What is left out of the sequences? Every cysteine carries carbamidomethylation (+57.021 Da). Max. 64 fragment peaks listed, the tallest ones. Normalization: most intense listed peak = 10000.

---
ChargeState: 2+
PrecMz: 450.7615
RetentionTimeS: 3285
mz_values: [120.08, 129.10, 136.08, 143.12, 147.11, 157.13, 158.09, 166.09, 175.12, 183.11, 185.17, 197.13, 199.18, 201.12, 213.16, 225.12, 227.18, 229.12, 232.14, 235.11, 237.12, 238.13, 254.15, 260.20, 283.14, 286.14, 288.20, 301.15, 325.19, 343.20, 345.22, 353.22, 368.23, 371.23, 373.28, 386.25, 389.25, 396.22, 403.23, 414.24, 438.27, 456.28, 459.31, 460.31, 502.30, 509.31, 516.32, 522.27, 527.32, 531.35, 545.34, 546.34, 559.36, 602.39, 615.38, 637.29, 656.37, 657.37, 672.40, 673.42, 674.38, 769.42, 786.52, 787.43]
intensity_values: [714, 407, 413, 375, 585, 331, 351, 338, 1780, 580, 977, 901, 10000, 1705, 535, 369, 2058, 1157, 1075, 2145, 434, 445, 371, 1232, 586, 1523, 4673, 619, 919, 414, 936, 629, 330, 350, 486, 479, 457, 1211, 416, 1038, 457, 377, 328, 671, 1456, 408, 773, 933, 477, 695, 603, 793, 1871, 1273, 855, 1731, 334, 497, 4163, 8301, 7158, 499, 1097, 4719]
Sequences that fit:
1. IDGIVDLR 0.99
Modifications: none | Precursor error: +0.9 ppm | Observed mass: 899.508 Da | Residues the ladder does not order: none
Matched peaks:
* 175.12 = y1+ +R
* 288.20 = y2+ +L
* 403.23 = y3+ +D
* 502.30 = y4+ +V
* 615.38 = y5+ +I
* 672.40 = y6+ +G
* 787.43 = y7+ +D
* 229.12 = b2+ +ID
* 286.14 = b3+ +G
* 158.09 = y1-NH3+
* 769.42 = y7-H2O+
* 201.12 = a2+
Probably mixed in: IIAAASLLK [z=2] - y1+ 147.11, b2+ 227.18, y2+ 260.20, y3+ 373.28, y4+ 460.31, b6+ 527.32, y5+ 531.35, y6+ 602.39, y7+ 673.42

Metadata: The sample material stems from Moorella thermoacetica ATCC 39073. The sample: strain: ATCC 39073. Protease: trypsin. Tandem mass spectra were obtained on Orbitrap Fusion Lumos by means of HCD fragmentation.